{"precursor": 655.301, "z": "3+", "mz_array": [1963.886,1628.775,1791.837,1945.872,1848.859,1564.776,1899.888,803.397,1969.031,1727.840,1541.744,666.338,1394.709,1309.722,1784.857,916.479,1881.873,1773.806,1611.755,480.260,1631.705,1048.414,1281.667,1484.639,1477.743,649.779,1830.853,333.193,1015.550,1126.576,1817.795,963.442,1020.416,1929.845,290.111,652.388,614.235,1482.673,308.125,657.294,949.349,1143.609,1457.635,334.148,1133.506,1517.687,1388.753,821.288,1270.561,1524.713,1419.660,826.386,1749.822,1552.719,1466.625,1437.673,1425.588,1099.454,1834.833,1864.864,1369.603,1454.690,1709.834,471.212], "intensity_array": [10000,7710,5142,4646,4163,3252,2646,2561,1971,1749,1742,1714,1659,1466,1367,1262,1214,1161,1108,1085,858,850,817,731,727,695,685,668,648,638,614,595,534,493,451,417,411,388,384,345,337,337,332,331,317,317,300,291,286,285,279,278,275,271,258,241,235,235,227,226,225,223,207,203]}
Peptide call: N(deam)GYSM(ox)NHQVIHWFWK
ID confidence: 90%
Other candidates: -
Mods: deamidation on N1 and oxidation on M5
Calculated monoisotopic mass: 1962.8835 Da
Order not fixed by the main ion series: N6-H7
Fragment assignments:
- 1963.886: parent
- 1628.775: y12
- 1791.837: y13
- 1848.859: y14
- 1564.776: y12-CH4SO
- 803.397: y5
- 1727.840: y13-CH4SO
- 1541.744: y11
- 666.338: y4
- 1394.709: y10
- 1784.857: y14-CH4SO
- 916.479: y6
- 1611.755: y12-NH3
- 480.260: y3
- 1631.705: b13
- 1048.414: b9
- 1484.639: b12
- 1477.743: y11-CH4SO
- 649.779: b11 2+
- 1830.853: y14-H2O
- 333.193: y2
- 1015.550: y7
- 1126.576: y8-NH3
- 1817.795: b14
- 1020.416: a9
- 308.125: a3
- 657.294: HWFW internal
- 949.349: b8
- 1143.609: y8
- 821.288: b7
- 1524.713: y11-NH3
- 1466.625: b12-H2O
- 471.212: HWF internal

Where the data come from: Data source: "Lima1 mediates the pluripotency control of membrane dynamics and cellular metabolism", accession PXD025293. Sampled organism(s): Mus musculus. Proteins were digested with trypsin. Run on timsTOF Pro. The peak lists were processed by MaxQuant, which moves fragments of known charge to their 1+ m/z.